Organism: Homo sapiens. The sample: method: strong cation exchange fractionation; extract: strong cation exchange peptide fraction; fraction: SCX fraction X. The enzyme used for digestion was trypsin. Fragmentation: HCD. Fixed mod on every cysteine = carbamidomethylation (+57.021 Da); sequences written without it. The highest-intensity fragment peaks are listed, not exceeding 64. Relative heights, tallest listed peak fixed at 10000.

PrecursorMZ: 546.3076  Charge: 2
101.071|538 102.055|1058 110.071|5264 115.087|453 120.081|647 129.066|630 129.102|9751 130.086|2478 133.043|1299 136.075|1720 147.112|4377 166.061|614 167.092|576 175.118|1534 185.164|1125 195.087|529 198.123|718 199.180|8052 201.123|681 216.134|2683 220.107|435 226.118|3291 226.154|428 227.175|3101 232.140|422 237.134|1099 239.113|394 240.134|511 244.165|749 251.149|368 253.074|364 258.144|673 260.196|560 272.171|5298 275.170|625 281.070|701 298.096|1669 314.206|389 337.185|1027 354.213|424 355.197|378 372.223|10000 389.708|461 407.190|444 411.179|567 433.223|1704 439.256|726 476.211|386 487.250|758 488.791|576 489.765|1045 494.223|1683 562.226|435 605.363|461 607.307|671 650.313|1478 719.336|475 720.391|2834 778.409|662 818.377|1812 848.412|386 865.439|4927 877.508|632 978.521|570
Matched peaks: 101.071 Imm-Q | 129.102 y1-H2O | 130.086 y1-NH3 | 136.075 Imm-Y | 147.112 y1 | 198.123 internal-PQ-CO | 199.180 a2 | 201.123 internal-LS | 216.134 internal-SK | 226.118 internal-PQ | 227.175 b2 | 258.144 y2-NH3 | 275.170 y2 | 314.206 b3 | 354.213 y3-H2O | 355.197 y3-NH3 | 372.223 y3 | 389.708 y6^2 | 407.190 internal-KYD | 433.223 y7^2 | 487.250 y4 | 489.765 y8^2 | 494.223 internal-SKYD | 605.363 b5 | 650.313 y5 | 720.391 b6 | 778.409 y6 | 848.412 y7-NH3 | 865.439 y7 | 978.521 y8
Interpretation: LLSKYDPQK
ID confidence: 0.99
Alternatives: n/a
Modified residues: none
Chemical formula: C50H82N12O15
Theoretical neutral mass: 1090.6023 Da
Precursor error: -1.5 ppm
Backbone bonds with an ion: 8 of 8
Protein: Calponin-2 (CNN2, Q99439)
Location: 22-30
Taxon: Homo sapiens
Order not fixed by the main ion series: none